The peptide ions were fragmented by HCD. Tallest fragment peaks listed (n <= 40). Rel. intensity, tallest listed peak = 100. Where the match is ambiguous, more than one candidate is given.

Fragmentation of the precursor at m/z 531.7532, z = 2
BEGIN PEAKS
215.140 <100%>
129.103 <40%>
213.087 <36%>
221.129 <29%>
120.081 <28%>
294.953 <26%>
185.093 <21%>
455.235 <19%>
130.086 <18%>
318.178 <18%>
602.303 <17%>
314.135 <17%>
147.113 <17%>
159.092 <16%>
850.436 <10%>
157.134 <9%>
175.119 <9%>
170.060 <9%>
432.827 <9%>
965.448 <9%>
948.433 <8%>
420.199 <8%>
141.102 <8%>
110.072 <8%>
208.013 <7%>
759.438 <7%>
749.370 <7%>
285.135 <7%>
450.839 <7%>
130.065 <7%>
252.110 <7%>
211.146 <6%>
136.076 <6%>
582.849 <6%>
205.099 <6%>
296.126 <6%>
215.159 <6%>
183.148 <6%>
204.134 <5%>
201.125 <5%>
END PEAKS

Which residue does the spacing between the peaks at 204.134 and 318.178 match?
The gap equals 114.044 and corresponds to asparagine (N), which has a residue mass of 114.043.

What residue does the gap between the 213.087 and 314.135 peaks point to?
Between the peaks lies a gap of 101.048, matching threonine (T), for which the residue mass is 101.048.

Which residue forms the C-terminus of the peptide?
Lysine, symbol K.

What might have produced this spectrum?
PDTFFHNGK
How sure: secure

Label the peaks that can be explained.
Imm-H at 110.072 | Imm-F at 120.081 | y1-H2O at 129.103 | y1-NH3 at 130.086 | y1 at 147.113 | a2 at 185.093 | y2 at 204.134 | b2 at 213.087 | internal HN at 252.110 | internal FH at 285.135 | b3-H2O at 296.126 | b3 at 314.135 | y3 at 318.178 | y4 at 455.235 | y5 at 602.303 | y6 at 749.370 | y8-NH3 at 948.433 | y8 at 965.448

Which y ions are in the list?
y1, y2, y3, y4, y5, y6 and y8.

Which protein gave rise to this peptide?
Gamma-aminobutyric acid receptor subunit alpha-1 (GABRA1, P14867), residues 124 to 132 (shared; other genes: 3).

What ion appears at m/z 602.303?
The peak at m/z 602.303 is assigned to y5, which represents the last 5 residues (FHNGK), charge 1+.